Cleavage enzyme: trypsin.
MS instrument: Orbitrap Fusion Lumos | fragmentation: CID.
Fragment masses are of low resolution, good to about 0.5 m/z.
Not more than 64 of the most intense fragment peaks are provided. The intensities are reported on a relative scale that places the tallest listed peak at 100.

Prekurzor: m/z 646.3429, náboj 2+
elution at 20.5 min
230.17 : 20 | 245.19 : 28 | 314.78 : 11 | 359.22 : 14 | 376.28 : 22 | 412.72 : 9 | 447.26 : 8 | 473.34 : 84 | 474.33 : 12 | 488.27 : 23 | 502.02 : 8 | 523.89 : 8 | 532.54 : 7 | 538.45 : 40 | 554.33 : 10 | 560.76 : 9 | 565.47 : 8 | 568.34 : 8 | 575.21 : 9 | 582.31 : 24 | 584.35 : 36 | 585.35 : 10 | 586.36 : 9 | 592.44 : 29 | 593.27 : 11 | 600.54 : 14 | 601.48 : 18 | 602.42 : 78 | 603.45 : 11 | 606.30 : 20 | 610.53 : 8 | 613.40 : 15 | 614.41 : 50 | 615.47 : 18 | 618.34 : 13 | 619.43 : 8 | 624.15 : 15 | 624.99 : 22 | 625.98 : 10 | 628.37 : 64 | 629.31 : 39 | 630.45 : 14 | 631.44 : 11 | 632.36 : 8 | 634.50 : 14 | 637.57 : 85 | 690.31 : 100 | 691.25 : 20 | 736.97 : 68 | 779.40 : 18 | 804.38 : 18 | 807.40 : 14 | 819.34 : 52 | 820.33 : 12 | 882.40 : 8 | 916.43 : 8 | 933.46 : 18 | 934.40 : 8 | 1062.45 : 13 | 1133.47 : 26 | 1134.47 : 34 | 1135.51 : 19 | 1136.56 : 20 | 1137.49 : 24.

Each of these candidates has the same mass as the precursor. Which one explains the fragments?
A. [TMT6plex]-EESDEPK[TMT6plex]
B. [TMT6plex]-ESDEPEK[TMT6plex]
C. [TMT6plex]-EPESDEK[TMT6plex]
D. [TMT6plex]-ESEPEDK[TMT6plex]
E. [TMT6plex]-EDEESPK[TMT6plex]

A, i.e. [TMT6plex]-EESDEPK[TMT6plex].

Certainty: 99%
Peak assignments:
376.28,y1
473.34,y2
602.42,y3
804.38,y5
933.46,y6
359.22,b1
488.27,b2
575.21,b3
690.31,b4
819.34,b5
584.35,y3-18
637.57,p-18^2+
474.33,y2 isotope
603.45,y3 isotope
691.25,b4 isotope
820.33,b5 isotope
934.40,y6 isotope